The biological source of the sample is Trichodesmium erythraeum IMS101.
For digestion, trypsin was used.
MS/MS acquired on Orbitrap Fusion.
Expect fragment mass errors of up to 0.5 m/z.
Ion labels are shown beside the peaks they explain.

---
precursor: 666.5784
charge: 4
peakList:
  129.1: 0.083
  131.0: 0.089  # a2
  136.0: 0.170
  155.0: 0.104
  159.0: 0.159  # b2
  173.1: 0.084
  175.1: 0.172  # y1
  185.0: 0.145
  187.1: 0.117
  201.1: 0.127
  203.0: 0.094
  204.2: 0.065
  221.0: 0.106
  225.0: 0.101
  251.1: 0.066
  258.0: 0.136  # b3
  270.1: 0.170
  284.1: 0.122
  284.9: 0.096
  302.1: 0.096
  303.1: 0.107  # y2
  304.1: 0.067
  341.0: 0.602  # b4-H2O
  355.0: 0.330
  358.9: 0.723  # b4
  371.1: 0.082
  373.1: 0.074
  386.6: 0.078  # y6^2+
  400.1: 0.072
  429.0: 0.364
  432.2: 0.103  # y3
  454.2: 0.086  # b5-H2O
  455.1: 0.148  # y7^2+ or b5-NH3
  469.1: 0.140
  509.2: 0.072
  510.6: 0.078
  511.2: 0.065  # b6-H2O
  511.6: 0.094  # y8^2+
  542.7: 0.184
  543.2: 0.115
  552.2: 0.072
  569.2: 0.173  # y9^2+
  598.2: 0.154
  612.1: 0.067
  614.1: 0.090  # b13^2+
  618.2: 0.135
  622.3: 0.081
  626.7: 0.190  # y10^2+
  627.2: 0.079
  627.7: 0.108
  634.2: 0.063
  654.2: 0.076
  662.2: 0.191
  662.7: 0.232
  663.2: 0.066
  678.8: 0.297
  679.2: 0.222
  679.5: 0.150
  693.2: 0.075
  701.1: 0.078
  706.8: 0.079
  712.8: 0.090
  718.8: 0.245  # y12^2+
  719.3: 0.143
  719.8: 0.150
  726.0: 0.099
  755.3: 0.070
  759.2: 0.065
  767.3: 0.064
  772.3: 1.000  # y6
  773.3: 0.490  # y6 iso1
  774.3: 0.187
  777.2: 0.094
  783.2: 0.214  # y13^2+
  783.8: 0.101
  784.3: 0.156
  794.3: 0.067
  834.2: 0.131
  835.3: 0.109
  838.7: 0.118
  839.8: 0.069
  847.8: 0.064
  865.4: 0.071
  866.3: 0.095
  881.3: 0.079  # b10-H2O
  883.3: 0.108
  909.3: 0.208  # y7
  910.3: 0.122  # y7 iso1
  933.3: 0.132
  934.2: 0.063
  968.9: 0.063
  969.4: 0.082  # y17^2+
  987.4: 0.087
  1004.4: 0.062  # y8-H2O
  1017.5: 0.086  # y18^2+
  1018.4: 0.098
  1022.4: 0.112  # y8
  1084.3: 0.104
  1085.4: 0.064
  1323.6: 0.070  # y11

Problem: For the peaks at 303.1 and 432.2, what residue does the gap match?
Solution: Between the peaks lies a gap of 129.1, matching glutamate (E), for which the residue mass is 129.0.

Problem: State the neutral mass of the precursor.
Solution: The calculation (m/z − 1.00728) × 4 returns 2662.284 Da.

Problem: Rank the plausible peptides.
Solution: SAVTLGTPGDAQELADDLHPQDEKR
Probability correct: 0.99

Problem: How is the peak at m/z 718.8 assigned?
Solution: The m/z 718.8 peak is y12^2+, meaning the last 12 residues (LADDLHPQDEKR), charge 2+.

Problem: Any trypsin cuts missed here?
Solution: Number missed: 1, directly after K24.

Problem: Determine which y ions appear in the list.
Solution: y1, y2, y3, y6, y7, y8, y9, y10, y11, y12, y13, y17 and y18.

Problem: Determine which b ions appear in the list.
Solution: b2, b3, b4 and b13.